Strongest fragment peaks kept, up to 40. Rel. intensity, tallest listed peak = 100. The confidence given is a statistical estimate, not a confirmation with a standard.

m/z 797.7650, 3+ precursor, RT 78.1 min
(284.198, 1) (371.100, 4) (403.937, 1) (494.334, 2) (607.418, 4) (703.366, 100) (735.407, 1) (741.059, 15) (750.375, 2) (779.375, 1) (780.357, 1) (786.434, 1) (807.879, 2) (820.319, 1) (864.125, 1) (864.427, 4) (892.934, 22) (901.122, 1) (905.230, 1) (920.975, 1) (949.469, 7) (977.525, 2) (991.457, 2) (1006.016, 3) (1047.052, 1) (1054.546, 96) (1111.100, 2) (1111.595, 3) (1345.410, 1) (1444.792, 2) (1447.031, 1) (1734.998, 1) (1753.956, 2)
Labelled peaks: y11^2+ at 750.375, y12^2+ +D at 807.879, y13^2+ +I at 864.427, y14^2+ +G at 892.934, y15^2+ +L at 949.469, y16^2+ +L at 1006.016, y17^2+ +P at 1054.546, y17^3+ at 703.366, y18^2+ +I at 1111.100, y18^3+ at 741.059, b3 +GLI at 284.198, b5 +PL at 494.334, b6 +L at 607.418, b16^2+ at 920.975, b17^2+ +L at 977.525, y18^2+ M+1 at 1111.595
Peptide call: GLIPLLGIDVWEHAYYLQYK
Estimated confidence: 0.99
Other contenders: nothing close
Calculated mass: 2390.2675 Da | Backbone bonds with an ion: 10 of 19 | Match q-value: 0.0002 | Taxon: Homo sapiens | Order not fixed by the main ion series: G1-L2, V10-Y16, Q18-K20

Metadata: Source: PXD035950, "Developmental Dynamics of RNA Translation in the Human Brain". The material is from Homo sapiens. Experimental condition: material: cerebral cortex; time: adult. Digest: trypsin. The instrument in this experiment was LTQ Orbitrap Velos; ions were fragmented by CID.